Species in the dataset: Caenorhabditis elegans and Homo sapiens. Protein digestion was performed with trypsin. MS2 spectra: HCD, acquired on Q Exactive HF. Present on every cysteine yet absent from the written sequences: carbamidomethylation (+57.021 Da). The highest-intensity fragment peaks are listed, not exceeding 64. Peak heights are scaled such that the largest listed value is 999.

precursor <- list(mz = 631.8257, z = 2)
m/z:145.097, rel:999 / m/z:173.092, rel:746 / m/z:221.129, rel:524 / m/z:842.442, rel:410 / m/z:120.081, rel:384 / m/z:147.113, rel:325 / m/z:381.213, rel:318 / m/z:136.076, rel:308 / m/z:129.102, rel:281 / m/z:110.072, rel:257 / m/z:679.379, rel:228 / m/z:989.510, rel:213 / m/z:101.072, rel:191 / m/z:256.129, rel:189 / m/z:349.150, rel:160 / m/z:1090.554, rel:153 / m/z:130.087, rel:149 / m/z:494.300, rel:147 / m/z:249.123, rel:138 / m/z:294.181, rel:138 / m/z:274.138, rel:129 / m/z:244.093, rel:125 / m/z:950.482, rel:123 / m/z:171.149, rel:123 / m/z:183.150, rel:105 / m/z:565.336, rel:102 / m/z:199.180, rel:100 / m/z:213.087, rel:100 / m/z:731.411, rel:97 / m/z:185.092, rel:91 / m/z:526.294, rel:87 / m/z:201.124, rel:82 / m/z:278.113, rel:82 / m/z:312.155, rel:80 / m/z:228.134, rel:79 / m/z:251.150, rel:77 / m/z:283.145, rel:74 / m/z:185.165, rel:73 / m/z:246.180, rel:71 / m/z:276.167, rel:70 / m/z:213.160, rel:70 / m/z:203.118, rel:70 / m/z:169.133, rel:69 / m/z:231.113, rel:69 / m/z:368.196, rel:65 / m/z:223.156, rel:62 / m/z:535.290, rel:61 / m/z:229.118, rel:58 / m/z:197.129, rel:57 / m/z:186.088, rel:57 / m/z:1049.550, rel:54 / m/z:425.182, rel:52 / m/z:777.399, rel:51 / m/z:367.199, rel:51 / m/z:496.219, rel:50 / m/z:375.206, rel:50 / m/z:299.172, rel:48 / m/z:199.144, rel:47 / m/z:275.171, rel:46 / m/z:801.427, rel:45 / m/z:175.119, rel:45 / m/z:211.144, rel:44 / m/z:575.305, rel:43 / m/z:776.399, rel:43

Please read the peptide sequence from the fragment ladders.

Neutral precursor mass: 1261.637 Da, from m/z 631.8257 at charge 2+.

y ions in order from the C-terminus, measured from water plus a proton (19.018):
y1 147.113: +128.095 = K
y2 294.181: +147.068 = F
y3 381.213: +87.032 = S
y4 494.300: +113.087 = L/I
y5 565.336: +71.036 = A
y6 679.379: +114.043 = N
y7 842.442: +163.063 = Y
y8 989.510: +147.068 = F
y9 1090.554: +101.044 = T
Between the last y ion and the whole peptide (MH+): 172.09 = a mass that would fit A + T

b ladder, read from the N-terminal end, beginning with a proton (1.007):
b2 173.092: +172.085 = a mass that would fit A + T
b3 274.138: +101.046 = T

Sequence with mass gaps: <gap 172.085>TFYNALSFK. L = Leu or Ile.

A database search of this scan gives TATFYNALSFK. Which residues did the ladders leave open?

Gap 172.085 -> TA (172.085)
Whole peptide: calculated 1261.634 Da, measured 1261.637.

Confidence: confident, 99%
Peak labels: 120.08 immonium F | 129.10 y1-18 | 130.09 y1-17 | 136.08 immonium Y | 145.10 a2 | 147.11 y1 | 173.09 b2 | 186.09 int. NA | 201.12 int. LS | 221.13 int. TF-28 | 231.11 int. TF-18 | 249.12 int. TF | 256.13 b3-18 | 274.14 b3 | 278.11 int. YN | 294.18 y2 | 299.17 int. NAL | 349.15 int. YNA | 381.21 y3 | 425.18 int. FYN | 494.30 y4 | 496.22 int. FYNA | 565.34 y5 | 679.38 y6 | 842.44 y7 | 989.51 y8 | 1090.55 y9